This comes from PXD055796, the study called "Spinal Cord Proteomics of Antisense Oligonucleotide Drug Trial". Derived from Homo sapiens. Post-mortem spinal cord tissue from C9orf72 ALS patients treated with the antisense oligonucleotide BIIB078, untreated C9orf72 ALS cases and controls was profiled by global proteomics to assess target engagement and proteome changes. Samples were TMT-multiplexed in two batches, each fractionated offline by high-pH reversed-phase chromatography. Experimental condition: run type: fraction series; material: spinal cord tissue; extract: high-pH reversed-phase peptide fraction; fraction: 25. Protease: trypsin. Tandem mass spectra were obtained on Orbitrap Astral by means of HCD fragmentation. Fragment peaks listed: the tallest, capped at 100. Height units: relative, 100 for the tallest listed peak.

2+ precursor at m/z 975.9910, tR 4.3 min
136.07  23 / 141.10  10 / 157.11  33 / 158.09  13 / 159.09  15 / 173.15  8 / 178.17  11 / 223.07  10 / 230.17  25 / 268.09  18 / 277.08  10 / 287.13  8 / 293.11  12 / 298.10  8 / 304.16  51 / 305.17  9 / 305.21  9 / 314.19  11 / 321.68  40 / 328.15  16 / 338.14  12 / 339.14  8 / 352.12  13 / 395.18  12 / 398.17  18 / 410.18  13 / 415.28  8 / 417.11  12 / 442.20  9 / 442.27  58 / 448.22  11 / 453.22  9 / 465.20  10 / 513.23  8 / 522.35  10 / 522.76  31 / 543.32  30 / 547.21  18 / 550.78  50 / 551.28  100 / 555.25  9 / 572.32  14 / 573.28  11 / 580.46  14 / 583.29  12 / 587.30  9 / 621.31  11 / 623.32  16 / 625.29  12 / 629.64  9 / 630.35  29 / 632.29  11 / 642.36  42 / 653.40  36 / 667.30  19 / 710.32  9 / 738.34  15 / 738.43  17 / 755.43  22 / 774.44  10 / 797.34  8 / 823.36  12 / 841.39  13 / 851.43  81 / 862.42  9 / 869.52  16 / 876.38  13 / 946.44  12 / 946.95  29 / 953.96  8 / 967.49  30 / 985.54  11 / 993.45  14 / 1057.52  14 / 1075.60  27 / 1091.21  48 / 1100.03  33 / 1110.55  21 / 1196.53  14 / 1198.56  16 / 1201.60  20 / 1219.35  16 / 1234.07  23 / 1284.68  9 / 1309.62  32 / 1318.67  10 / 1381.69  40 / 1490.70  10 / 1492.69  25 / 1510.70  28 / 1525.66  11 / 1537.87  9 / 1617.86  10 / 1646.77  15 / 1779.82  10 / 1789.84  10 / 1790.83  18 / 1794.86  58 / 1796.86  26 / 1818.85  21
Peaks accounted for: y(2) +ER = 304.16; y(5) +AYE = 667.30; y(6) +A = 738.34; y(7) +I = 851.43; y(10) +ETD = 1196.53; y(11) +I = 1309.62; b(1) +[TMTpro]-H = 442.27; b(4) +EAI = 755.43; b(7)^2 +ETD = 550.78; b(9) +IA = 1284.68; y(1)-H2O = 157.11; y(1)-NH3 = 158.09; y(2)-NH3 = 287.13; a(2) = 543.32; imm Y = 136.07; tag ion = 305.21
Proposed peptide: [TMTpro]-HEAIETDIAAYEER (confidence 0.99)
Modified residues: a TMTpro tag on the N-terminus
Chemical formula: C78[13C]7H132N20[15N]2O30
Error: +1.0 ppm
Explained intensity: 24%
Cleavages seen: 7 of 13
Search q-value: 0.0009
Residues whose order the peaks leave open: E2-A3, E5-D7, A10-E12, E13-R14